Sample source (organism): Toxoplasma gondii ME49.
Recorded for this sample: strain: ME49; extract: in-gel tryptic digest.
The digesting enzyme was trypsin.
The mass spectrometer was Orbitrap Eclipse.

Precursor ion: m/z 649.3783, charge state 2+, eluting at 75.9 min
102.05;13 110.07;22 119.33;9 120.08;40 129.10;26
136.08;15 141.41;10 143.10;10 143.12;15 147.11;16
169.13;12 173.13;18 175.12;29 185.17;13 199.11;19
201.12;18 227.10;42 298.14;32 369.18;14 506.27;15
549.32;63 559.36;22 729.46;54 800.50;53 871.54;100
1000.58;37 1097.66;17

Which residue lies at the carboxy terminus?
Arginine, written R.

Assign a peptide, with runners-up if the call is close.
LSPEAAGLALSIR [99%]

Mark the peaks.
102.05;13 [imm E] 110.07;22 [?] 119.33;9 [?] 120.08;40 [?] 129.10;26 [?]
136.08;15 [?] 141.41;10 [?] 143.10;10 [?] 143.12;15 [?] 147.11;16 [?]
169.13;12 [?] 173.13;18 [a2] 175.12;29 [y1] 185.17;13 [?] 199.11;19 [int PE-CO]
201.12;18 [b2] 227.10;42 [int PE] 298.14;32 [int PEA] 369.18;14 [int PEAA] 506.27;15 [?]
549.32;63 [y11++] 559.36;22 [y5] 729.46;54 [y7] 800.50;53 [y8] 871.54;100 [y9]
1000.58;37 [y10] 1097.66;17 [?]